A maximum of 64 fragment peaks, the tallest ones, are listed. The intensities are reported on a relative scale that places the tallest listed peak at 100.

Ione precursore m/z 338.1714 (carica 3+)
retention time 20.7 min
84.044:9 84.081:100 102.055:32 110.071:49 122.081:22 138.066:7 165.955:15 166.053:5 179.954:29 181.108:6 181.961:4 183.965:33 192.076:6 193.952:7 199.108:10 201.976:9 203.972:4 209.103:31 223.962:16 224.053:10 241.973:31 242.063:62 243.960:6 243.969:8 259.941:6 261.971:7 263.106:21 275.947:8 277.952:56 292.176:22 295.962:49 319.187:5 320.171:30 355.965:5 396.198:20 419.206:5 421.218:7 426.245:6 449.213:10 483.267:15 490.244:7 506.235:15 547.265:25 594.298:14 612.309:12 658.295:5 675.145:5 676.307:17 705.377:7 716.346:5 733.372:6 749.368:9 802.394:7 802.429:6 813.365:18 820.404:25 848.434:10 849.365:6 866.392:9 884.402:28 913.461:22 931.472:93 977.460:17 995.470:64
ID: KAHEGARPM(ox), 99%
Theoretical neutral mass: 1011.4920 Da
Intensity explained: 40%
Bonds covered: 8 of 8
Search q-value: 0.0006
Neutral mass: 1011.492 Da
Marked peaks: 84.044 is E-H2O immonium | 84.081 is K-NH3 immonium | 102.055 is E immonium | 110.071 is H immonium | 166.053 is y1 | 199.108 is y2-CH4SO | 263.106 is y2 | 319.187 is b3-H2O | 320.171 is b3-NH3 | 419.206 is y3 | 426.245 is y4-CH4SO | 449.213 is b4-NH3 | 483.267 is y5-CH4SO | 490.244 is y4 | 506.235 is b5-NH3 | 547.265 is y5 | 594.298 is b6 | 612.309 is y6-CH4SO | 658.295 is y6-H2O | 676.307 is y6 | 733.372 is b7-NH3 | 749.368 is y7-CH4SO | 813.365 is y7 | 820.404 is y8-CH4SO | 866.392 is y8-H2O | 884.402 is y8

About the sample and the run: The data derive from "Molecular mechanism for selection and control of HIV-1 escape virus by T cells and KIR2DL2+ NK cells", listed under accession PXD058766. Species listed for the study: Homo sapiens and Human immunodeficiency virus 1. HLA class I-peptide complexes immunoprecipitated with W6/32 from infected cells, acid-eluted, RP-HPLC pre-fractionated into odd/even pools; nanoLC C18 60 min gradient, Q Exactive HF-X DDA, HCD. Sample conditions: strain: CD4.221-C*12:02; material: B lymphoblastoid cells; treatment: HIV-1 NL4-3 infection; genotype: virus wild type; time: 3 days post infection; extract: HLA class I peptides (W6/32 immunoprecipitation); fraction: odd fraction pool. The peptides were not produced by a protease digestion step.